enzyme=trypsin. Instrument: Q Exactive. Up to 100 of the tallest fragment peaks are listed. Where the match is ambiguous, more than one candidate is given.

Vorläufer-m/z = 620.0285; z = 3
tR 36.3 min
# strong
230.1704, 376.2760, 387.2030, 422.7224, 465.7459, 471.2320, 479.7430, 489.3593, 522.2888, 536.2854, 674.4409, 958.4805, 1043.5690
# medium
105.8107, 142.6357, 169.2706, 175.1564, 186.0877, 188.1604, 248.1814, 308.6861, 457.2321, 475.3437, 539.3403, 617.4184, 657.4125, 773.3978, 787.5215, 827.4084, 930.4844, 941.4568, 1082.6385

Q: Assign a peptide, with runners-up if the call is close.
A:
- (+229.16)-REEEANLLGQIK(+229.16): 99%

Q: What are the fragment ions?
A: int AN (186.0877), cleaved tag (230.1704), y1 (376.2760), b4++ (387.2030), b5++ (422.7224), b6-NH3++ (471.2320), b6++ (479.7430), y2 (489.3593), b7++ (536.2854), y3 (617.4184), y4-NH3 (657.4125), y4 (674.4409), b4 (773.3978), y5 (787.5215), b5-NH3 (827.4084), a6 (930.4844), b6-NH3 (941.4568), b6 (958.4805)